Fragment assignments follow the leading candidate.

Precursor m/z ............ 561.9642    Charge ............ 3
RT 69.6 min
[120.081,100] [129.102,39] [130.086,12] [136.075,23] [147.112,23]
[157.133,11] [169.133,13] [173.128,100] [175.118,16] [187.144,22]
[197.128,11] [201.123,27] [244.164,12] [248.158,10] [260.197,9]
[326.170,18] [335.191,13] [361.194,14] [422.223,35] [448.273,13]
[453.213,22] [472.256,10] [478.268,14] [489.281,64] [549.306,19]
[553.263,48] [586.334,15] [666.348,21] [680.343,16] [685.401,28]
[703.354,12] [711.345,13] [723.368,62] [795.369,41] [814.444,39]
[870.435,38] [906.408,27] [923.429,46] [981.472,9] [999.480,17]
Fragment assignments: 147.112 = y1 | 248.158 = y2 | 335.191 = y3 | 422.223 = y4 | 553.263 = y5 | 666.348 = y6 | 723.368 = y7 | 870.435 = y8 | 999.480 = y9 | 489.281 = b4 | 586.334 = b5 | 685.401 = b6 | 814.444 = b7 | 129.102 = y1-H2O | 130.086 = y1-NH3 | 981.472 = y9-H2O | 472.256 = b4-NH3 | 169.133 = int. VP-CO | 197.128 = int. VP | 326.170 = int. PVE | 120.081 = Imm-F
Sequence: KFNVPVEFGLMSSTK (0.99)
Mods: none
Formula: C77H122N18O22S
Mass error: +0.4 ppm
Protein match: Apolipophorins (100120378, A0A7M7G5E8)
Location: 2100-2114
Organism: Nasonia vitripennis

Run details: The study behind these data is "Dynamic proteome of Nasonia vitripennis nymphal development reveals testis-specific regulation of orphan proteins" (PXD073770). The sample derives from Nasonia vitripennis. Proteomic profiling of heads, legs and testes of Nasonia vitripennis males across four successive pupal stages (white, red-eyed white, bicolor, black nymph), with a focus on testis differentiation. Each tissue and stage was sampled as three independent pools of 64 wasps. Proteolysis: trypsin. Spectra were acquired on Q Exactive HF.